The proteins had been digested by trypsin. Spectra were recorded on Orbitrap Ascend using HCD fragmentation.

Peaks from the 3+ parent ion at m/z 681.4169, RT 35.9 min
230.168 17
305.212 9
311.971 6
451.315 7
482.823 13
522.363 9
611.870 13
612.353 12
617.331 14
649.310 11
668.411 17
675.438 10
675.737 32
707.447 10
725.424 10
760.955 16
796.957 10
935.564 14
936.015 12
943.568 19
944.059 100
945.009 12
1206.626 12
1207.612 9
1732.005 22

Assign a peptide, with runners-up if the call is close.
(+304.21)-K(+304.21)VQSGNINAAK(+304.21)
Confidence in the match: very high, 99%

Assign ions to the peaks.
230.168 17 n/a
305.212 9 cleaved tag
311.971 6 n/a
451.315 7 y_1+
482.823 13 b_3++
522.363 9 y_2+
611.870 13 b_6++
612.353 12 n/a
617.331 14 n/a
649.310 11 n/a
668.411 17 b_7++
675.438 10 n/a
675.737 32 p-NH3+++
707.447 10 y_4+
725.424 10 b_8++
760.955 16 b_9++
796.957 10 n/a
935.564 14 n/a
936.015 12 n/a
943.568 19 n/a
944.059 100 n/a
945.009 12 n/a
1206.626 12 n/a
1207.612 9 n/a
1732.005 22 n/a

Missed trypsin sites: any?
Cleavage was missed after K1, for a total of 1.

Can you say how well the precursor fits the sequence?
Using the theoretical m/z of 681.4228, one obtains an error of -8.7 ppm.